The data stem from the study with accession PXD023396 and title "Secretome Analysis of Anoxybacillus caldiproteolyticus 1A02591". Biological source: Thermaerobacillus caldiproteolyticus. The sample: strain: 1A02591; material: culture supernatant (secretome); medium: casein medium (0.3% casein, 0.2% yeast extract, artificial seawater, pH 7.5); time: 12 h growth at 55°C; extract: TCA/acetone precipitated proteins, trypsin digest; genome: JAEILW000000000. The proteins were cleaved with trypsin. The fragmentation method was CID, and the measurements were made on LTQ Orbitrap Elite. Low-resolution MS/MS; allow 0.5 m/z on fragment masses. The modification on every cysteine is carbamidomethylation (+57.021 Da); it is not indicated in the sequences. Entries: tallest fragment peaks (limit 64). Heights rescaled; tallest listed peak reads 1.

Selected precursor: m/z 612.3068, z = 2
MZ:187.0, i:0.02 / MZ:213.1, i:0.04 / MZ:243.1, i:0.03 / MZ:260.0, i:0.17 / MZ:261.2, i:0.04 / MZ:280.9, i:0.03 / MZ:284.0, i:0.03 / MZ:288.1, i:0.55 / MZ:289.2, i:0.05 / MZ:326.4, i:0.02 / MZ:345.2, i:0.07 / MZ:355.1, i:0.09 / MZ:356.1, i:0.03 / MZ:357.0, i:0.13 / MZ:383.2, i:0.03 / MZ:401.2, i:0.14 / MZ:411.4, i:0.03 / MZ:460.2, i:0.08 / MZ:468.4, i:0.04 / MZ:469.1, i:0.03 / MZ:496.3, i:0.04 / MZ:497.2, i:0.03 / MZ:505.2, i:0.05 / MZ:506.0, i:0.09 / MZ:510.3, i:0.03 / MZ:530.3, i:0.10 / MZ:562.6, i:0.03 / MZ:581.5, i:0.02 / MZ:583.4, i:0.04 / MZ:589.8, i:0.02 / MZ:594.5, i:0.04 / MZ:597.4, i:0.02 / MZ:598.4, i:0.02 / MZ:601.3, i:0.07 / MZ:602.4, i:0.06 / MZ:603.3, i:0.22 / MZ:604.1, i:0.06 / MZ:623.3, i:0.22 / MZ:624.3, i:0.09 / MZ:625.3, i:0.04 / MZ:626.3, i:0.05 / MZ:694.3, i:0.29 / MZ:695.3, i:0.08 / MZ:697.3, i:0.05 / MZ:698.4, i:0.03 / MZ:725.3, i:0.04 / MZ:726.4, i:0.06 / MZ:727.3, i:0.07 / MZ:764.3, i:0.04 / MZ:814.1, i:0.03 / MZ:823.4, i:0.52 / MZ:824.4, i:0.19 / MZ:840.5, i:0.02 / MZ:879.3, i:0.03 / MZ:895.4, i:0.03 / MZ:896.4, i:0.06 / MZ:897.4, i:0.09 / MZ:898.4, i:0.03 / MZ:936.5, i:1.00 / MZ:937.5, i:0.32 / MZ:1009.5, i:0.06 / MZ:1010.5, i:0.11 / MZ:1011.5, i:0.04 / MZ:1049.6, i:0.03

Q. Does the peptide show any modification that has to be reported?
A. The answer is no.

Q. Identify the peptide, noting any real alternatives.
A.
- TWIEAYDGIR	high, 99%

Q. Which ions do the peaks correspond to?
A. 260.0 = a2; 288.1 = b2; 345.2 = y3; 383.2 = b3-H2O; 401.2 = b3; 460.2 = y4; 530.3 = b4; 583.4 = b5-H2O; 601.3 = b5; 603.3 = precursor-H2O²⁺; 623.3 = y5; 624.3 = y5 M+1; 694.3 = y6; 695.3 = y6 M+1; 764.3 = b6; 823.4 = y7; 824.4 = y7 M+1; 879.3 = b7; 936.5 = y8; 937.5 = y8 M+1

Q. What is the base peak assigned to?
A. At m/z 936.5 the ion is y8, which denotes the last 8 residues (IEAYDGIR), charge 1+.

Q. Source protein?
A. Acyl-CoA thioester hydrolase (HNR31_002263, A0A7V9Z7P3), residues 79 to 88.

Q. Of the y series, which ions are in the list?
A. y3, y4, y5, y6, y7 and y8.